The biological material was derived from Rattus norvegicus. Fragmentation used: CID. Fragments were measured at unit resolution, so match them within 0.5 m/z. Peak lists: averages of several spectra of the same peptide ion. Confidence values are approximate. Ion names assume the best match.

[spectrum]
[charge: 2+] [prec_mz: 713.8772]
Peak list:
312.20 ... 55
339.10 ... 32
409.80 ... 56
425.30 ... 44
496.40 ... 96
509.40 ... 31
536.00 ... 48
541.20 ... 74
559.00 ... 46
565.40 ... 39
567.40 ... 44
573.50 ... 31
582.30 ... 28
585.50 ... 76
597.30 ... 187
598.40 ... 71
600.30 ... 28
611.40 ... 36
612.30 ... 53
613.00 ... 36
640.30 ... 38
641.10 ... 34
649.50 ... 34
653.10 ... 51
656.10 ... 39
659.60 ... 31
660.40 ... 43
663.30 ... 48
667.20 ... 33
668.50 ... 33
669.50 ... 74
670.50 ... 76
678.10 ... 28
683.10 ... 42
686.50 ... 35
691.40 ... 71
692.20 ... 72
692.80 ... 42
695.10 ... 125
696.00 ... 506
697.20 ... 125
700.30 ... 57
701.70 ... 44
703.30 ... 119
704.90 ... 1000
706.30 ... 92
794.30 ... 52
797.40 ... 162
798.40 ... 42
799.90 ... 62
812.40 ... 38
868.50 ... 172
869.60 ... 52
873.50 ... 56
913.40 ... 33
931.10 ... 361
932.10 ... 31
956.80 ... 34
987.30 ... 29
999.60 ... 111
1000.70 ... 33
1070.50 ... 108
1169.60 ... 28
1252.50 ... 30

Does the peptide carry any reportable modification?
No modifications to list.

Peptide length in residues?
13 residues in total.

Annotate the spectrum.
312.20: y2 +HR, 425.30: y3 +L, 496.40: y4 +A, 597.30: y5 +T, 696.00: y6 +V, 797.40: y7 +T, 868.50: y8 +A, 999.60: y9 +M, 1070.50: y10 +A, 1169.60: y11 +V, 931.10: b9, 1252.50: b12 +ALH, 339.10: b3-H2O, 541.20: b5-H2O, 612.30: b6-H2O, 812.40: b8-H2O, 913.40: b9-H2O, 703.30: a7, 704.90: precursor-H2O(2+), 598.40: y5 iso1, 798.40: y7 iso1, 869.60: y8 iso1, 932.10: b9 iso1, 1000.70: y9 iso1

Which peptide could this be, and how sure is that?
EQVAMATVTALHR (confidence 99%)

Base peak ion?
The identity of the m/z 704.90 peak is precursor-H2O(2+): the whole peptide after loss of water.

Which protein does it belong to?
Fructose-bisphosphate aldolase B (Aldob, P00884), residues 247 to 259.